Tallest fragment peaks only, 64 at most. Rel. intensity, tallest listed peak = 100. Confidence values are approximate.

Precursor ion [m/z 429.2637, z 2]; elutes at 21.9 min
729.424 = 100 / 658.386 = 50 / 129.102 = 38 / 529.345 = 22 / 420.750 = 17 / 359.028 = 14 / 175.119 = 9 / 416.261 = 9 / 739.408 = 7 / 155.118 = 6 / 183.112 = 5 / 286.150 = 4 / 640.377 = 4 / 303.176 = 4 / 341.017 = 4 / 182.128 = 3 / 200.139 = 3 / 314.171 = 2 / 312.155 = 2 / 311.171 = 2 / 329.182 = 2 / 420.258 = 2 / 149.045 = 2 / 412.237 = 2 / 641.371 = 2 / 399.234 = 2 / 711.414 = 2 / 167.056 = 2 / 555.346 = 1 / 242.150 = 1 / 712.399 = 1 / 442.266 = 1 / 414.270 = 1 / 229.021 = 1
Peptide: KAELLQR [tentative]; alternatively KAEIIQR [tentative]
I/L variants: identical fragment masses.
Fragment assignments under the best match: 175.119 y1; 303.176 y2; 416.261 y3; 529.345 y4; 658.386 y5; 729.424 y6; 200.139 b2; 329.182 b3; 442.266 b4; 555.346 b5; 286.150 y2-17; 399.234 y3-17; 640.377 y5-18; 711.414 y6-18; 712.399 y6-17; 182.128 b2-18; 183.112 b2-17; 311.171 b3-18; 312.155 b3-17; 414.270 a4; 420.258 prec-18(2+); 420.750 prec-17(2+); 242.150 internal LQ; 314.171 internal AEL

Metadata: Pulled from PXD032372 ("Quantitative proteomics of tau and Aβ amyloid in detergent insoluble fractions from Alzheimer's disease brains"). The specimen is from Homo sapiens. Sample conditions: material: frontal cortex; clinical group: Alzheimer's disease. Proteolysis was carried out with trypsin. Acquisition details: instrument Orbitrap Eclipse, fragmentation HCD.